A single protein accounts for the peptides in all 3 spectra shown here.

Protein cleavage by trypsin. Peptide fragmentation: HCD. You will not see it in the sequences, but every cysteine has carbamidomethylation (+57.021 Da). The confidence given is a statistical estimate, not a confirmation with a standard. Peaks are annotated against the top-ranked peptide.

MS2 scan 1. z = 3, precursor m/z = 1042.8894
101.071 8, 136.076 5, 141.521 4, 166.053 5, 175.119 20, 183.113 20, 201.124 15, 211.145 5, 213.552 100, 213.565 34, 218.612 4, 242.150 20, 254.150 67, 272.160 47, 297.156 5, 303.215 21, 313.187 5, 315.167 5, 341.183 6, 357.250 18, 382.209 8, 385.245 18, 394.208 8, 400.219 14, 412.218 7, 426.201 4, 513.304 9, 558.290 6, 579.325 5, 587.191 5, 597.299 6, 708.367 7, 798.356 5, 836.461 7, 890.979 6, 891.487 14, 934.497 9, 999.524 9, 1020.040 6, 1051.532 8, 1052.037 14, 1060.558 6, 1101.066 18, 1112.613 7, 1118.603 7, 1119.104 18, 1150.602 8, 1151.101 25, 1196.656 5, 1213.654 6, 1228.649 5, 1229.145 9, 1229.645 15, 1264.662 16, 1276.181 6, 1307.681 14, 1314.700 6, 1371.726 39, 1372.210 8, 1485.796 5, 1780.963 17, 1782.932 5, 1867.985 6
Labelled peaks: y1 at 175.119 | y2 at 303.215 | y4 at 579.325 | y5 at 708.367 | y6 at 836.461 | y7 at 999.524 | y9 at 1213.654 | y10 at 1314.700 | y11 at 1371.726 | y15 at 1780.963 | y15++ at 890.979 | y16 at 1867.985 | y16++ at 934.497 | y18++ at 1051.532 | y19++ at 1101.066 | y20++ at 1150.602 | y22++ at 1228.649 | y24++ at 1307.681 | b2 at 201.124 | b3 at 272.160 | b4 at 385.245 | b5 at 513.304 | y20-CH4SO++ at 1118.603 | b2-H2O at 183.113 | b3-H2O at 254.150 | a4 at 357.250 | internal LQ at 242.150 | internal PAQ at 297.156 | internal ALQ at 313.187 | internal SAGV at 315.167 | internal SALQ at 400.219 | Imm-Q at 101.071 | Imm-Y at 136.076 | y18++ isotope at 1052.037 | y20-CH4SO++ isotope at 1119.104 | y22++ isotope at 1229.145 | y22++ 2nd isotope at 1229.645
Proposed sequence: ISALQSAGVVVSM(+15.99)SPAQLGTTIYKEFEKR (0.99)

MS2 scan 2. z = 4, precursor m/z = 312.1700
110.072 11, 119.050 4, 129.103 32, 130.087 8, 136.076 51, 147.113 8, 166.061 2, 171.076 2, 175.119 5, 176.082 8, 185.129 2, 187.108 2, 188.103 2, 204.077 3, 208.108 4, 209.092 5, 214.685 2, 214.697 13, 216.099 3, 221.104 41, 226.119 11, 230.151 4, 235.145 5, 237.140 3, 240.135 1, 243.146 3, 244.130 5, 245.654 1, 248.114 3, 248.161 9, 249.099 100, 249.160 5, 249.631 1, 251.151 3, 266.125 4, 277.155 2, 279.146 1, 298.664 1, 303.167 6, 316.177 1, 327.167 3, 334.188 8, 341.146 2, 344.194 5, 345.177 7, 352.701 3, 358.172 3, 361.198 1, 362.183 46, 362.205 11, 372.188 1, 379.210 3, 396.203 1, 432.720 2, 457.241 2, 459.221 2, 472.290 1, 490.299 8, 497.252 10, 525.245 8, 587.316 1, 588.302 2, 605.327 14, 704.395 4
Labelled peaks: y1 at 147.113 | y2 at 248.161 | y3 at 362.205 | y4 at 490.299 | y4++ at 245.654 | y5 at 605.327 | y5++ at 303.167 | y6 at 704.395 | y6++ at 352.701 | b2 at 266.125 | b3 at 379.210 | y1-H2O at 129.103 | y1-NH3 at 130.087 | y2-H2O at 230.151 | y3-H2O at 344.194 | y3-NH3 at 345.177 | y4-H2O at 472.290 | y4-NH3++ at 237.140 | y5-H2O at 587.316 | y5-NH3 at 588.302 | b2-H2O at 248.114 | b2-NH3 at 249.099 | b3-H2O at 361.198 | b3-NH3 at 362.183 | b4-NH3 at 525.245 | internal NT-CO at 188.103 | internal NT at 216.099 | internal KN at 243.146 | internal DK at 244.130 | internal LY-CO at 249.160 | internal HL at 251.151 | internal LY at 277.155 | internal DKN at 358.172 | internal VDKN at 457.241 | internal DKNT at 459.221 | Imm-H at 110.072 | Imm-Y at 136.076
Proposed sequence: QHLYVDKNTK (0.99)

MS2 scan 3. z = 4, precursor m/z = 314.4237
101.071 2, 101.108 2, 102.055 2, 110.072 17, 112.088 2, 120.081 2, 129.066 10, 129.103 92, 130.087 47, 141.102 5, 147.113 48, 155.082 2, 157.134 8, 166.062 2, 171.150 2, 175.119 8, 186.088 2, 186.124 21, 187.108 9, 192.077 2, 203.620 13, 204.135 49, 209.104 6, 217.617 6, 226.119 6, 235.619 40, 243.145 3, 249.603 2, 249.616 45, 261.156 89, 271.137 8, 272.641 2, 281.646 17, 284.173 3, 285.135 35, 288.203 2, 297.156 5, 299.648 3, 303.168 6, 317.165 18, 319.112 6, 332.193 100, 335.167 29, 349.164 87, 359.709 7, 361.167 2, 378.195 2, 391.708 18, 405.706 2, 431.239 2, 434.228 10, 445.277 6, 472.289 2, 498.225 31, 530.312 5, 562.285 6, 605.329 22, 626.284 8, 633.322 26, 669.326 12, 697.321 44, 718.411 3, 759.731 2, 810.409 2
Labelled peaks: y1 at 147.113 | y2 at 204.135 | y3 at 261.156 | y4 at 332.193 | y5 at 445.277 | b3 at 361.167 | b4 at 498.225 | b4++ at 249.616 | b5++ at 285.135 | b6 at 626.284 | b7 at 697.321 | b7++ at 349.164 | b8 at 810.409 | b8++ at 405.706 | y1-H2O at 129.103 | y1-NH3 at 130.087 | y2-H2O at 186.124 | y2-NH3 at 187.108 | y3-H2O at 243.145 | b4-CH4SO at 434.228 | b6-CH4SO at 562.285 | b7-CH4SO at 633.322 | a7 at 669.326 | internal AG-CO at 101.071 | internal AG at 129.066 | internal AGG at 186.088 | internal HA at 209.104 | Imm-K at 101.108 | Imm-H at 110.072 | Imm-R-NH3 at 112.088
Proposed sequence: RM(+15.99)GHAGAIIAGGK (0.99)

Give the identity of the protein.
Succinate--CoA ligase [ADP/GDP-forming] subunit alpha, mitochondrial (SUCLG1, P53597, Homo sapiens).

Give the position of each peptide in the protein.
QHLYVDKNTK (48-57), RMGHAGAIIAGGK (296-308), ISALQSAGVVVSMSPAQLGTTIYKEFEKR (315-343).

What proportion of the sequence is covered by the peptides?
covered=52; length=346 residues; coverage=15%